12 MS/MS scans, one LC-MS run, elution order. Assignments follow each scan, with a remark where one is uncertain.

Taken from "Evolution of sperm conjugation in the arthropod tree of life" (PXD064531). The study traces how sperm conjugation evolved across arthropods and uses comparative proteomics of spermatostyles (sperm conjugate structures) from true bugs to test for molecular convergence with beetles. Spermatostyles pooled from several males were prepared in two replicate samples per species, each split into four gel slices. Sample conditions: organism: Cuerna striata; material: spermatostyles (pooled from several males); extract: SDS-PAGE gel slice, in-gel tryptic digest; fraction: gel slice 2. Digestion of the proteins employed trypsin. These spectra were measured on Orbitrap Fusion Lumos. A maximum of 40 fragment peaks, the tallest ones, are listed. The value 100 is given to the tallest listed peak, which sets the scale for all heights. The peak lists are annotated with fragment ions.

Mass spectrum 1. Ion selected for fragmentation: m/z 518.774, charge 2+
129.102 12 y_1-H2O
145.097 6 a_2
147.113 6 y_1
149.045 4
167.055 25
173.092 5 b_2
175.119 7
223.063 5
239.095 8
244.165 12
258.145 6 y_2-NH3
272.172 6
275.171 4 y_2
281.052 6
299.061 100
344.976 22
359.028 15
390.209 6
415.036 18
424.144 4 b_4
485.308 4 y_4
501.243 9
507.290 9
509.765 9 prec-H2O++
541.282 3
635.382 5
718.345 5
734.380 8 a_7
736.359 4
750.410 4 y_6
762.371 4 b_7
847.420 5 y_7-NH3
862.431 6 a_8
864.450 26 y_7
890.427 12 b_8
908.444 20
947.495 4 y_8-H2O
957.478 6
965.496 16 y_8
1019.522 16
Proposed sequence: ATNDKPLQK + a sodium ion in place of a proton (+21.982 Da) (site open) - 90%
Protein: Uncharacterized protein (g.27274, A0A1B6FCZ9) | Precursor neutral mass: 1035.533 Da

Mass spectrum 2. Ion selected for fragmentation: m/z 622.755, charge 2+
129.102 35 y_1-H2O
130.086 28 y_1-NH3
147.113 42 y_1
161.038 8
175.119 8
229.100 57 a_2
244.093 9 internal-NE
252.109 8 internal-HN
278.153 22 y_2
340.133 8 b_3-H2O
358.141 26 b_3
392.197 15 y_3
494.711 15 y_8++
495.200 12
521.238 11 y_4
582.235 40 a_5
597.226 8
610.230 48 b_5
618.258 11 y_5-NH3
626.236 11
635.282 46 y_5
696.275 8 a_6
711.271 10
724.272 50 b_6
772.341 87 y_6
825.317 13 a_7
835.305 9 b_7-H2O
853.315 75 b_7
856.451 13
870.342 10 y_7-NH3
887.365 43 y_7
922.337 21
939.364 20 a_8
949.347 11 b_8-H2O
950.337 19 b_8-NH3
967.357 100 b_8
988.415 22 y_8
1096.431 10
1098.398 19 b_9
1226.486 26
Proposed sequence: C[Pyro-carbamidomethyl]ITDHNENMK - 75%
Precursor neutral mass: 1243.495 Da

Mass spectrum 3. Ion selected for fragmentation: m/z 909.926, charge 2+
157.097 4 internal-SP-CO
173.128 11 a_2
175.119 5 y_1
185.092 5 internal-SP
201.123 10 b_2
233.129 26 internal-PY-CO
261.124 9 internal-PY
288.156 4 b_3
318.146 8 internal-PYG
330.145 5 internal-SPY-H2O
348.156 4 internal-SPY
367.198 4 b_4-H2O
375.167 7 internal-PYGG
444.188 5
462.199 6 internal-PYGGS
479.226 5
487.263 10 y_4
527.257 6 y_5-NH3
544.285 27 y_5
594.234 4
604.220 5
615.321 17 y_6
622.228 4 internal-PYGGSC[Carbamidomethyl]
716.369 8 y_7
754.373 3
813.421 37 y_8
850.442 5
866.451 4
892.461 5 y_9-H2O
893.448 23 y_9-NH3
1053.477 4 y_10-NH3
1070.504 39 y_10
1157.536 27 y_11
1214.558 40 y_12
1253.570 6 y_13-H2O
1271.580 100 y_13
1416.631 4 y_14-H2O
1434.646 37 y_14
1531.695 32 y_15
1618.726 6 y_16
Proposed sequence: SLSPYGGSC[Carbamidomethyl]PPTAGPSQR - 75%
Precursor neutral mass: 1817.837 Da

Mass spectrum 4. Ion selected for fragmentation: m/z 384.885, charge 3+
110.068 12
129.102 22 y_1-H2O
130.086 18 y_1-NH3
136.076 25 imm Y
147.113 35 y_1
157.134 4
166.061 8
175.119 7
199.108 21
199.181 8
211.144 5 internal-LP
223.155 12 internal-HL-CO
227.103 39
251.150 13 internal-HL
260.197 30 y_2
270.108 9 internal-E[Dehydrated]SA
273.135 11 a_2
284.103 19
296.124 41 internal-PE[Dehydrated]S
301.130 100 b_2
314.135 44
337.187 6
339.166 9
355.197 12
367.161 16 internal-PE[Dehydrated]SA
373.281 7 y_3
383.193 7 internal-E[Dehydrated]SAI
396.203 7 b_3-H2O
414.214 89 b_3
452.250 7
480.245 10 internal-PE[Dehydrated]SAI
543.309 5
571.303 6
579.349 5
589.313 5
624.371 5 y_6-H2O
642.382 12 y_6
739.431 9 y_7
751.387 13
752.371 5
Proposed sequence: YHLPE[Dehydrated]SAIIK - 50%; else YHLPES[Dehydrated]AIIK - 40%
The site of the modification is ambiguous.
Precursor neutral mass: 1151.633 Da

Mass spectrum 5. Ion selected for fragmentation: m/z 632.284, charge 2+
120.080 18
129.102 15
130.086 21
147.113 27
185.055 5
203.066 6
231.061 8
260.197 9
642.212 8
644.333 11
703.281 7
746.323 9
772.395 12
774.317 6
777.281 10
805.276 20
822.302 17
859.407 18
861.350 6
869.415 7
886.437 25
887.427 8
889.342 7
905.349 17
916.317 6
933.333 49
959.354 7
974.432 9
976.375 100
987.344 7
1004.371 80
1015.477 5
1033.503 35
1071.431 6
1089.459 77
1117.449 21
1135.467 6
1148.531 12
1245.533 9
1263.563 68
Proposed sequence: unidentified
Precursor neutral mass: 1262.553 Da

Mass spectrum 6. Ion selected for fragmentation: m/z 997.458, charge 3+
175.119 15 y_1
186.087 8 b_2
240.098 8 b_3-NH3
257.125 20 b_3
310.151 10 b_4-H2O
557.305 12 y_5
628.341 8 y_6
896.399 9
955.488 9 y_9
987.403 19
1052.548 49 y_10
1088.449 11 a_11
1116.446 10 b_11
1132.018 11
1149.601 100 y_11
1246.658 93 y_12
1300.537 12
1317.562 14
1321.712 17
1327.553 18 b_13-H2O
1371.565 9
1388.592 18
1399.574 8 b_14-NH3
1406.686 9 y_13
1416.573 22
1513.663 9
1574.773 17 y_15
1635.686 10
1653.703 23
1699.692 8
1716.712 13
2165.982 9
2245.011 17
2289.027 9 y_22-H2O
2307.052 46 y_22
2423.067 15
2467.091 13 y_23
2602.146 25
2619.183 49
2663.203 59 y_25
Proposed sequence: QGAAPVC[Carbamidomethyl]PPAEQTAPAC[Carbamidomethyl]PPPAQQAPVGER with a calcium ion in place of two protons (+37.947 Da); the site is not settled - 90%
Protein: Uncharacterized protein (g.33585, A0A1B6ERD3) | Precursor neutral mass: 2989.352 Da

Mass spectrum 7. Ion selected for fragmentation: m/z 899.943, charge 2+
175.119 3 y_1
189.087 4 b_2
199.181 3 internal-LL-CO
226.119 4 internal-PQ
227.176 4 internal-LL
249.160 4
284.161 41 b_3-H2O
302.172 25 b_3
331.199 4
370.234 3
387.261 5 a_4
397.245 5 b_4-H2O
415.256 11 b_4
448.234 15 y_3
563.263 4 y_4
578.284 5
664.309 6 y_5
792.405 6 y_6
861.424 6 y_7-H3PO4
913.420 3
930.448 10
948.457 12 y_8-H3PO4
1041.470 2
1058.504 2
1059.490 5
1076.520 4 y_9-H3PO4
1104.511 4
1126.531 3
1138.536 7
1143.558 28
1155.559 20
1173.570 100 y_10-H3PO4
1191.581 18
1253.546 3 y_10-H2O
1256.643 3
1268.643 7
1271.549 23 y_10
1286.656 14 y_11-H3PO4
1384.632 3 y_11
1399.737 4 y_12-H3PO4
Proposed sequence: STLLLPQSS[Phospho]KTDLC[Carbamidomethyl]R - 85%; else STLLLPQS[Phospho]SKTDLC[Carbamidomethyl]R - 10%
The site of the modification is ambiguous.
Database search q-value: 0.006 | Protein: Uncharacterized protein (g.33660, A0A1B6GWR2) | Precursor neutral mass: 1797.871 Da

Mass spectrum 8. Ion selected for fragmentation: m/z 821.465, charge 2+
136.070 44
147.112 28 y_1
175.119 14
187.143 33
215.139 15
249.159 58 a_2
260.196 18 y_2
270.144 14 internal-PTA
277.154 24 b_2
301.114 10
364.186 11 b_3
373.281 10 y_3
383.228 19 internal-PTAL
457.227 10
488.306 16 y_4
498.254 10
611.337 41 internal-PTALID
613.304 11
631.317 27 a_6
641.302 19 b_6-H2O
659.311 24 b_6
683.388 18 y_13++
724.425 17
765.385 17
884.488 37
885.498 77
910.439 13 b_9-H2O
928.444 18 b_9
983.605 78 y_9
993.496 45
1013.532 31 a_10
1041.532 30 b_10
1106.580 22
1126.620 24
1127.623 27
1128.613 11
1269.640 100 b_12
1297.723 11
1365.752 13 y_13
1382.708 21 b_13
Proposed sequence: YLSASHPTALIDLIK - 99%
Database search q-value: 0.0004 | Precursor neutral mass: 1640.915 Da

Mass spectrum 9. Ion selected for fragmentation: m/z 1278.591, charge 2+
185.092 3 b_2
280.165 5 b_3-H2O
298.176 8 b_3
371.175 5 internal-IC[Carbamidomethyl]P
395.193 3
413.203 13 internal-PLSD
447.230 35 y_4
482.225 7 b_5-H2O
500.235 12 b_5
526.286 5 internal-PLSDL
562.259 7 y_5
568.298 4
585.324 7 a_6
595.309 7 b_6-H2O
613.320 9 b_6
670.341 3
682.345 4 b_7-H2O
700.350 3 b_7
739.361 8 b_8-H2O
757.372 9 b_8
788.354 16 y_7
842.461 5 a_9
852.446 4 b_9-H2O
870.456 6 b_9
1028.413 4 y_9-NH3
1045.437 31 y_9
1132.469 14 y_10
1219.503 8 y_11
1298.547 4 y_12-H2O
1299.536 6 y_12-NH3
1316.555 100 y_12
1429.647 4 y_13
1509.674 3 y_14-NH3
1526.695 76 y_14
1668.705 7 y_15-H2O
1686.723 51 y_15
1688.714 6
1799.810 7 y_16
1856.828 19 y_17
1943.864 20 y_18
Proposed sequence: SPLSDLSGIC[Carbamidomethyl]PLPSSPC[Carbamidomethyl]PEDASNR - 70%
Precursor neutral mass: 2555.167 Da

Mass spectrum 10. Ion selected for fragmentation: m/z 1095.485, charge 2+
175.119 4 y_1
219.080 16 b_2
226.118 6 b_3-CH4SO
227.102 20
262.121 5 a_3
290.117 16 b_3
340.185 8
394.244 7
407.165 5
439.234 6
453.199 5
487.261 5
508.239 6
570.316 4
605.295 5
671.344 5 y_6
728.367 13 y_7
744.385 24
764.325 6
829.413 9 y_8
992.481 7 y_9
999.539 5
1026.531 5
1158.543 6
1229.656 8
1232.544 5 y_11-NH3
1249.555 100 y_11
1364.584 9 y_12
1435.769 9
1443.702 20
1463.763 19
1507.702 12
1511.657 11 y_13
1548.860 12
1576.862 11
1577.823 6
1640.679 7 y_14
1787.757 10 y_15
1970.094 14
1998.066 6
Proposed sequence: M[Oxidation]AAIFEFDPC[Carbamidomethyl]YTGP[Oxidation]PAQSR - 35%; else M[Oxidation]AAIFEFDPC[Carbamidomethyl]YTGPP[Oxidation]AQSR - 35%
The site of the modification is ambiguous.
Precursor neutral mass: 2188.955 Da

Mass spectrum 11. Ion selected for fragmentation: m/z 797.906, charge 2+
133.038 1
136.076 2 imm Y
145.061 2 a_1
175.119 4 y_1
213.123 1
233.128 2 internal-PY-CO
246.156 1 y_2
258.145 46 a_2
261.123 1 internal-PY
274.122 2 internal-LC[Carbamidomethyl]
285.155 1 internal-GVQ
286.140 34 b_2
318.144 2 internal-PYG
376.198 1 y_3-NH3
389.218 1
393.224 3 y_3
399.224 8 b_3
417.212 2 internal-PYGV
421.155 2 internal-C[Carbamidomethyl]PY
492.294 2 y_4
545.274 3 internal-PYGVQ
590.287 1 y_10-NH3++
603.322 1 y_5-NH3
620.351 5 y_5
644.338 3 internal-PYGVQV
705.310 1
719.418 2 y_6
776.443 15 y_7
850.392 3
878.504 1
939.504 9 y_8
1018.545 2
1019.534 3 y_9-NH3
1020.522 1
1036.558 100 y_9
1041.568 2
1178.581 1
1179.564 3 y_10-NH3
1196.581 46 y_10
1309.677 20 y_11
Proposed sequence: [Carbamidomethyl]-DLLC[Carbamidomethyl]PYGVQVFAR - 65%; else D[Carbamidomethyl]LLC[Carbamidomethyl]PYGVQVFAR - 5%
The site of the modification is ambiguous.
Precursor neutral mass: 1593.797 Da

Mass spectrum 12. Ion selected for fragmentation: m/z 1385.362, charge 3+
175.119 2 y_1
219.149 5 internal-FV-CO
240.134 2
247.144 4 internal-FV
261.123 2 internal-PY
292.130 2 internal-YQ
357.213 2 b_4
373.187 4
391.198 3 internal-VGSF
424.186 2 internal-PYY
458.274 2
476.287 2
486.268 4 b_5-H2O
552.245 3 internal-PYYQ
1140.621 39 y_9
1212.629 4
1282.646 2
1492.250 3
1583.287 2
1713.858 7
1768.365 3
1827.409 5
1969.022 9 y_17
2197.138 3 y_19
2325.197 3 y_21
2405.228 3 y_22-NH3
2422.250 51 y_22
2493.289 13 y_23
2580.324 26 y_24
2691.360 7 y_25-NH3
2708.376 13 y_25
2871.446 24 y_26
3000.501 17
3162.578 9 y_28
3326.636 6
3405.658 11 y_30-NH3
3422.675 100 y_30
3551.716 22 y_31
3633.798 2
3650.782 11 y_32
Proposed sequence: LVGSFVEPYYQYQSAPGAVETNSAALRDPVFYQFIAR - 40%
Precursor neutral mass: 4153.064 Da